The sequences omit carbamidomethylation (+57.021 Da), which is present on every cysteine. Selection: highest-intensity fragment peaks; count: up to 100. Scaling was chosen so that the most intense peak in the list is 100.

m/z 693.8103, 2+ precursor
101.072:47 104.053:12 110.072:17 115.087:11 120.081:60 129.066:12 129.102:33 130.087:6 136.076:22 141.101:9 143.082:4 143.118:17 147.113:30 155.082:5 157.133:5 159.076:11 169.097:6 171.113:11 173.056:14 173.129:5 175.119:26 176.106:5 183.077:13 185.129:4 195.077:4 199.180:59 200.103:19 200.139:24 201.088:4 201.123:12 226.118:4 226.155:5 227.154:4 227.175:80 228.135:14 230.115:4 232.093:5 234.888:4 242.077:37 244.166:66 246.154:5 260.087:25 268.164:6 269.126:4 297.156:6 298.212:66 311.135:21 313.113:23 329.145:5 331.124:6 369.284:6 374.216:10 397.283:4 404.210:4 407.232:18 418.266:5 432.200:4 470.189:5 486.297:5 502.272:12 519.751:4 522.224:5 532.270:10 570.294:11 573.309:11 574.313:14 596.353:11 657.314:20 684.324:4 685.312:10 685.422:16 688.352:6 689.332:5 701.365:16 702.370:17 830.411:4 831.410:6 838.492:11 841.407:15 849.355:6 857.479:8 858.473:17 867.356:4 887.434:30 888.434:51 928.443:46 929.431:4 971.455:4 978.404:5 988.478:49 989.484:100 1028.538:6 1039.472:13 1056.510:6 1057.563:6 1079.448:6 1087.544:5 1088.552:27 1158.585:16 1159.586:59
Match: DGSAQSGVDYYPK (confidence 99%)
Elemental formula: C60H87N15O23
Calculated monoisotopic mass: 1385.6099 Da
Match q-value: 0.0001
Protein: Extracellular matrix organizing protein FRAS1 (FRAS1, Q86XX4)
Protein positions: 3081-3093
Taxon: Homo sapiens
Measured neutral mass: 1385.606 Da
Fragment annotation: 244.17 y2+ | 101.07 immonium Q | 928.44 y8+ | 242.08 b3-H2O+ | 129.10 y1-H2O+ | 147.11 y1+ | 260.09 b3+ | 313.11 b4-H2O+ | 136.08 immonium Y | 407.23 y3+ | 841.41 y7+ | 173.06 b2+ | 1039.47 y9-NH3+ | 570.29 y4+ | 685.31 y5+ | 130.09 y1-NH3+ | 331.12 b4+ | 1056.51 y9+ | 226.16 y2-H2O+ | 232.09 a3+ | 519.75 y9-H2O++

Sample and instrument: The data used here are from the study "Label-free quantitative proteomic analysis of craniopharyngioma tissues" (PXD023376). The origin of the sample is Homo sapiens. Label-free proteomic comparison of the two craniopharyngioma subtypes, adamantinomatous (ACP) and papillary (PCP), using frozen tumor tissue. Six ACP and six PCP tumors were each analysed by single-run LC-MS/MS to find subtype-associated protein changes. Experimental condition: material: tumor tissue; clinical group: adamantinomatous craniopharyngioma. Digestion enzyme: trypsin. Fragmentation: HCD; instrument: Q Exactive Plus.